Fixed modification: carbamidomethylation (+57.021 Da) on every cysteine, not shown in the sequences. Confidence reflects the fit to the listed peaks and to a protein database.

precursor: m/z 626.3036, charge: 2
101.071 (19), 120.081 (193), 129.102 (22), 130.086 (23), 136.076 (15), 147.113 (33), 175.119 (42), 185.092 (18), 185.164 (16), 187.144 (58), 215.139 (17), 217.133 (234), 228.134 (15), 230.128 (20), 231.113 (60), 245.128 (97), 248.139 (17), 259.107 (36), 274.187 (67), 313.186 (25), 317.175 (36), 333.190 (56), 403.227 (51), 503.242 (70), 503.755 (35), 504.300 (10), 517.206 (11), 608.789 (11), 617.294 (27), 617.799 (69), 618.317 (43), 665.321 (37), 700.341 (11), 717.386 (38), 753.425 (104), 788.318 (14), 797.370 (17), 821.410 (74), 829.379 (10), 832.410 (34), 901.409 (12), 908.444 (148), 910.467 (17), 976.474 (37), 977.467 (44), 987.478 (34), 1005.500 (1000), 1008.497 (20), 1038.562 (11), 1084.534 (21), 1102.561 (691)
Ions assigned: a1 101.07; imm. F 120.08; y1-H2O 129.10; y1-NH3 130.09; y1 147.11; a2 248.14; b2-NH3 259.11; y2 333.19; b5-H2O 517.21; parent-H2O²⁺ 617.29; parent-NH3²⁺ 617.80; y5 618.32; y6 717.39; b8-H2O 788.32; y7 832.41; b9-H2O 901.41; y9 976.47
Leading candidate: QFGSDVN(+0.98)GLWK, good
Modifications: deamidation on N7
Chemical formula: C57H82N14O18
Calculated mass: 1250.5932 Da
Explained intensity: 18%
Cleavages seen: 6 of 10
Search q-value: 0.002
Protein: Trehalase (Trehl, A1ZAE9)
Residues: 113-123
Observed mass: 1250.593 Da
Residues whose order the peaks leave open: Q1-F2, G3-S4, N7-L9

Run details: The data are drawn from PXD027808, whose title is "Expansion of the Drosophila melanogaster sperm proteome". Material from Drosophila melanogaster was analysed. Sample details: strain: w1118; material: sperm from seminal vesicles; time: 7 days old; medium: cornmeal medium. The sample was digested using trypsin. Source instrument: Q Exactive.